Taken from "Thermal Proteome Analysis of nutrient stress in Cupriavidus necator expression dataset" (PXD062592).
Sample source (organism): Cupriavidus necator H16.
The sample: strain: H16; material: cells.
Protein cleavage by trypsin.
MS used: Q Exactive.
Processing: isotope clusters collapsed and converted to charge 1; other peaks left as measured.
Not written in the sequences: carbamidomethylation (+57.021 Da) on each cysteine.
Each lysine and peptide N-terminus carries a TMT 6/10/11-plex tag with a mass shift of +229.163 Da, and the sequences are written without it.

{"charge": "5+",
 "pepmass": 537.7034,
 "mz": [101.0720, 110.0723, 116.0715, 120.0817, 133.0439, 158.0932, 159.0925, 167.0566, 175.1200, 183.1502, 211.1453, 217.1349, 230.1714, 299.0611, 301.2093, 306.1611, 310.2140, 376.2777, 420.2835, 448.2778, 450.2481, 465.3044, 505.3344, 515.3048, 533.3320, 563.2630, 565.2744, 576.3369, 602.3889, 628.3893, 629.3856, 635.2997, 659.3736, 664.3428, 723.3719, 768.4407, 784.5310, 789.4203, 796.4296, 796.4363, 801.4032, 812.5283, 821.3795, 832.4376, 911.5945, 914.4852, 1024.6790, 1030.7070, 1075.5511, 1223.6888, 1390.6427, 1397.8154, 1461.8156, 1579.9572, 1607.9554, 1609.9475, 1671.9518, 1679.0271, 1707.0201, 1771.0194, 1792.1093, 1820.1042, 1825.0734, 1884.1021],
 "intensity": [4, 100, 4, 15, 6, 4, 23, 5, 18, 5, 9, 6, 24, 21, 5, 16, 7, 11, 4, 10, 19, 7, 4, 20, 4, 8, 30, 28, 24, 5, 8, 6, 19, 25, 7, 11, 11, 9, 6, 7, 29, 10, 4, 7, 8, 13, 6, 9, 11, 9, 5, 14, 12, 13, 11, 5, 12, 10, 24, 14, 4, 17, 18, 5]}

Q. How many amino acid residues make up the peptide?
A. 18 residues.

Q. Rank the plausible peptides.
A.
1) AFQM[+15.9949]HPFKPLVLHVDFQR [99%]

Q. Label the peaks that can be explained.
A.
m/z 101.0720: Q immonium
m/z 110.0723: H immonium
m/z 120.0817: F immonium
m/z 158.0932: y(1)-NH3
m/z 175.1200: y(1)
m/z 183.1502: internal PL-CO
m/z 211.1453: internal PL
m/z 230.1714: intact tag
m/z 301.2093: b(1)
m/z 310.2140: internal PLV
m/z 420.2835: a(2)
m/z 448.2778: b(2)
m/z 450.2481: y(3)
m/z 505.3344: internal FK
m/z 565.2744: y(4)
m/z 576.3369: b(3)
m/z 602.3889: internal PFK
m/z 659.3736: b(4)-CH4SO
m/z 664.3428: y(5)
m/z 723.3719: b(4)
m/z 796.4363: b(5)-CH4SO
m/z 801.4032: y(6)
m/z 812.5283: internal PFKPL
m/z 911.5945: internal PFKPLV
m/z 914.4852: y(7)
m/z 1223.6888: y(10)
m/z 1397.8154: b(8)-CH4SO
m/z 1461.8156: b(8)
m/z 1607.9554: b(10)-CH4SO
m/z 1671.9518: b(10)
m/z 1707.0201: b(11)-CH4SO
m/z 1771.0194: b(11)
m/z 1820.1042: b(12)-CH4SO
m/z 1825.0734: y(13)
m/z 1884.1021: b(12)

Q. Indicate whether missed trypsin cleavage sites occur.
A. Count: 0.

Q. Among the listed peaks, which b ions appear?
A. b1, b2, b3, b4, b8, b10, b11 and b12.

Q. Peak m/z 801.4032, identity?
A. The peak at m/z 801.4032 is the ion y(6), which here means the last 6 residues (HVDFQR), charge 1+.

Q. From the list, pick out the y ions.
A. y1, y3, y4, y5, y6, y7, y10 and y13.